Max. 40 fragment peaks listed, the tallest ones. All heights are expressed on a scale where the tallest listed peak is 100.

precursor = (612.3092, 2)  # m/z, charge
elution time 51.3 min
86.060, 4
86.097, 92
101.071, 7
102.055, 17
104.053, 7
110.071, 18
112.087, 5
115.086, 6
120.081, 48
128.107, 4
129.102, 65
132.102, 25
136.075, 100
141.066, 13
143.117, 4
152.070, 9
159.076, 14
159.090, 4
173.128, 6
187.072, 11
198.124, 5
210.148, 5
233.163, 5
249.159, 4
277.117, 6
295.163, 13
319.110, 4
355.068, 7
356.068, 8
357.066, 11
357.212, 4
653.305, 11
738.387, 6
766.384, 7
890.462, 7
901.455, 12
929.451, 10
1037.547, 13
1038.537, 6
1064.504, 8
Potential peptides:
1. GEFYRIYYL (confidence 0.99)
Theoretical neutral mass: 1222.6023 Da | Precursor mass error: +1.3 ppm | Cleavages seen: 6 of 8 | Measured neutral mass: 1222.604 Da | Residues whose order the peaks leave open: G1-E2, Y4-R5
Fragment ions: {"Imm-L/I": 86.097, "Imm-E": 102.055, "Imm-R-NH3": 112.087, "Imm-F": 120.081, "y1": 132.102, "Imm-Y": 136.075, "a2": 159.076, "b2": 187.072, "internal EF": 277.117, "y2": 295.163, "b5": 653.305, "a6": 738.387, "b6": 766.384, "y6": 890.462, "a7": 901.455, "b7": 929.451, "y7": 1037.547}

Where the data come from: The sample under study is from Homo sapiens. Sample details: material: kidney tumour tissue; clinical group: renal cell carcinoma; extract: HLA class I immunopeptides (W6/32 immunoprecipitation); fraction: 7. Sample preparation did not include digestion with a protease. Instrument: Q Exactive HF.